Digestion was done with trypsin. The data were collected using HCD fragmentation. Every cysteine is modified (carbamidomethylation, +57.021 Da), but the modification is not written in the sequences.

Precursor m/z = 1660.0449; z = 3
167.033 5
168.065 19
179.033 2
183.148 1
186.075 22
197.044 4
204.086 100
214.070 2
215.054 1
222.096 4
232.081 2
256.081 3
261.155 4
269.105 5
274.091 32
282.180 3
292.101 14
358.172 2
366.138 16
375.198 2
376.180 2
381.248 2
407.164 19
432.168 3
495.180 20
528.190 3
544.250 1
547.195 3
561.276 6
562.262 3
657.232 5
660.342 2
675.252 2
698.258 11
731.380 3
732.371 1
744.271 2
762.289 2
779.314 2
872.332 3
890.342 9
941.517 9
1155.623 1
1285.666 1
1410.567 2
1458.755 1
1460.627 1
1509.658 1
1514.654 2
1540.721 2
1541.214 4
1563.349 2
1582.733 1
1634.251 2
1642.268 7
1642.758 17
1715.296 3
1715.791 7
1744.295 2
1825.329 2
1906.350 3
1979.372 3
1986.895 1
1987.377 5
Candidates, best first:
1. MHYDQSQPPYYN[Glycan:HexNAc4Hex4Fuc1NeuAc1]VTAMNVPIAVWNGGK: 0.90
Formula: C212H321N41O92S2; Calculated mass: 4977.1142 Da; Mass error: -0.3 ppm; Explained intensity: 74%; Bond coverage: 14 of 26; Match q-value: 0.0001; Observed mass: 4977.113 Da; Stretches of unproven order: M1-H2, P8-Y11, N12-A15, M16-V18, P19-I20, G25-K27
Identified fragments:
- 261.155: y(3) +GGK
- 375.198: y(4) +N
- 561.276: y(5) +W
- 660.342: y(6) +V
- 731.380: y(7) +A
- 941.517: y(9) +PI
- 1285.666: y(12) +MNV
- 269.105: b(2) +MH
- 432.168: b(3) +Y
- 547.195: b(4) +D
- 675.252: b(5) +Q
- 762.289: b(6) +S
- 890.342: b(7) +Q
- 1410.567: b(11)
- 358.172: y(4)-NH3
- 544.250: y(5)-NH3
- 744.271: b(6)-H2O
- 872.332: b(7)-H2O
- 168.065: HexNAc-2H2O oxonium
- 186.075: HexNAc-H2O oxonium
- 204.086: HexNAc oxonium
- 274.091: NeuAc-H2O oxonium
- 292.101: NeuAc oxonium
- 366.138: HexHexNAc oxonium
- 528.190: Hex2HexNAc oxonium
- 657.232: HexHexNAcNeuAc oxonium
- 1540.721: Y0(2+)
- 1642.268: Y1(2+)
- 1715.296: Y1+Fuc(2+)
- 282.180: internal PIA
- 381.248: internal VPIA
- 1541.214: Y0(2+) 13C
- 1642.758: Y1(2+) 13C
- 1715.791: Y1+Fuc(2+) 13C